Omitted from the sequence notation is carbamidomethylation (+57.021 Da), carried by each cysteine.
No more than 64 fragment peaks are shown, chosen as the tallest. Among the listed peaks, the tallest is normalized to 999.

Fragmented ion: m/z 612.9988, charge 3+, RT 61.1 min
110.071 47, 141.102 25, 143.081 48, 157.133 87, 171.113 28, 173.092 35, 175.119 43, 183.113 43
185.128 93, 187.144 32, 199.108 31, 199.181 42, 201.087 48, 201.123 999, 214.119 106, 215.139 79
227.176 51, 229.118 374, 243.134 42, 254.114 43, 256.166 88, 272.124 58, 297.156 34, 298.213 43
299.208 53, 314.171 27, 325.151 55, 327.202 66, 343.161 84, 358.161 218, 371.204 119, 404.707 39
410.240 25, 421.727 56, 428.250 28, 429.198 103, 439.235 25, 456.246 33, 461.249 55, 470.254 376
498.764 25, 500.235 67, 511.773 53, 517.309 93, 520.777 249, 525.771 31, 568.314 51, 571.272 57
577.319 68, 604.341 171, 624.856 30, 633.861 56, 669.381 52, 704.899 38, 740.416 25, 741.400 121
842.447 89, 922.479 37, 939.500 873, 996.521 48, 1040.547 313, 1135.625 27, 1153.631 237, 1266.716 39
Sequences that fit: {"DLEAAAILTPTHSGLTAR": "confident, 99%"}
Formula: C79H133N23O27; Monoisotopic mass: 1835.9741 Da; Precursor mass error: +0.2 ppm; Bond coverage: 13 of 17; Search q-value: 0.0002; Observed mass: 1835.975 Da; Residues the ladder does not order: D1-L2, G14-A17
Peak identities:
201.123 a2
939.500 y9
470.254 y9(2+)
229.118 b2
1040.547 y10
520.777 y10(2+)
1153.631 y11
358.161 b3
604.341 y6
741.400 y7
371.204 y7(2+)
214.119 internal-AAA
429.198 b4
185.128 internal-AI
517.309 y5
842.447 y8
256.166 internal-AAI
157.133 internal-AI-CO
343.161 internal-EAAA
215.139 internal-LT
577.319 y11(2+)
500.235 b5
327.202 internal-AAAI
272.124 internal-EAA
571.272 b6
633.861 y12(2+)
421.727 y8(2+)
461.249 y9-H2O(2+)
511.773 y10-H2O(2+)
669.381 y13(2+)
227.176 internal-IL
568.314 y11-H2O(2+)
201.087 internal-EA
143.081 internal-AA
110.071 imm H
175.119 y1
254.114 internal-EAA-H2O
298.213 internal-AIL
243.134 internal-LE
199.181 internal-IL-CO
1266.716 y12
704.899 y14(2+)
922.479 y9-NH3
173.092 internal-TA
187.144 internal-LT-CO
199.108 internal-TP
624.856 y12-H2O(2+)
171.113 internal-GL
314.171 internal-LEA
1135.625 y11-H2O
740.416 y15(2+)

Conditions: Protein cleavage by trypsin. Mass spectrometer: Orbitrap Exploris 480. Fragmentation method: HCD.